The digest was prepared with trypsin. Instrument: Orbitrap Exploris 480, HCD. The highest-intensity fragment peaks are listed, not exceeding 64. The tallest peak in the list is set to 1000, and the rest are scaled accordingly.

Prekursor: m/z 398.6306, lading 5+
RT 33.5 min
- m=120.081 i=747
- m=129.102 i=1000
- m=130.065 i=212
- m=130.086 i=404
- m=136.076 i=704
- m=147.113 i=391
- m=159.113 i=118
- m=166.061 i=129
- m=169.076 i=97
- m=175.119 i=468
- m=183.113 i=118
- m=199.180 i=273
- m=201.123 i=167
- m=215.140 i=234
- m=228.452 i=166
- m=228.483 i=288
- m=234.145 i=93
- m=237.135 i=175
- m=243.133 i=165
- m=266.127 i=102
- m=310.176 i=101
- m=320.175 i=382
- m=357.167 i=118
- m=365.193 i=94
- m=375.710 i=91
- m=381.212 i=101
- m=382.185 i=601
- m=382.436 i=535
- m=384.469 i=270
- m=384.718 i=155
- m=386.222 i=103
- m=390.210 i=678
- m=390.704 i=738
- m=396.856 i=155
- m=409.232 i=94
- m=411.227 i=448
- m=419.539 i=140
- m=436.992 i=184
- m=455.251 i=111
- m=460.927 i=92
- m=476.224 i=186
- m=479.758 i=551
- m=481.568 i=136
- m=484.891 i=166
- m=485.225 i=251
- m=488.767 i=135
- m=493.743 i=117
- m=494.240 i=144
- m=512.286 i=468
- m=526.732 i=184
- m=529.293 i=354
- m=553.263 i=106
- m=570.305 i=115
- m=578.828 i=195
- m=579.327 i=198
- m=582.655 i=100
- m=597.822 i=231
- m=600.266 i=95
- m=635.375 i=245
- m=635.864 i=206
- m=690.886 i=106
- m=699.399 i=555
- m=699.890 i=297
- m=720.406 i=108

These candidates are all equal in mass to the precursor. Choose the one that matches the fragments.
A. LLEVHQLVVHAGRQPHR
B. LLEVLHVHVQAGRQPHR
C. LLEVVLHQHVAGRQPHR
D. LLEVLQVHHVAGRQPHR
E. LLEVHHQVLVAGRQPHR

A fits best.

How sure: very high
Annotated peaks: 175.119 (y1), 199.180 (a2), 266.127 (internal-HAG), 320.175 (y8+++), 365.193 (internal-VHQ), 375.710 (y6++), 386.222 (y10+++), 409.232 (y3), 411.227 (y7++), 479.758 (y8++), 494.240 (internal-EVHQ), 512.286 (y13+++), 529.293 (y9++), 578.828 (y10++), 579.327 (y10++ iso1), 635.375 (y11++), 690.886 (y12-NH3++), 699.399 (y12++), 720.406 (b6)